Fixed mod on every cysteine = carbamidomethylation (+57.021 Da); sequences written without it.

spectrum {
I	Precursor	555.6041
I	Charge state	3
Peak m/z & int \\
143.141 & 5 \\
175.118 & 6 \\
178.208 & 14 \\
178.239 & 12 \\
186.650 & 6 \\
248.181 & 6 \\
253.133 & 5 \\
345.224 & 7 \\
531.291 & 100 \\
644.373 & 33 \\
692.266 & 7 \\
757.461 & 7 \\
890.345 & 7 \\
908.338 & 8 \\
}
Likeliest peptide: TCDMALTDLLGELGR, good, 90%
Chemical formula: C68H117N19O25S2 | Monoisotopic mass: 1663.7909 Da | Precursor error: -0.3 ppm | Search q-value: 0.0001 | Stretches of unproven order: T1-L6, T7-D8, G11-E12, L13-G14
Peaks accounted for:
y5 531.291
y6 644.373
b8 908.338
y3 345.224
b8-H2O 890.345
y7 757.461
b6 692.266
y1 175.118

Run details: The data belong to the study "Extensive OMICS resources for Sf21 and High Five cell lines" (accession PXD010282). Species in the dataset: Spodoptera frugiperda and Trichoplusia ni. Sample conditions: strain: High Five; material: cells; extract: tryptic peptides, high pH reversed-phase prefractionated; method: MaxQuant Andromeda peak list, HCD FTMS. The enzyme used for digestion was trypsin. Multiply charged fragments may be listed at their singly charged m/z, since the data were charge-deconvoluted.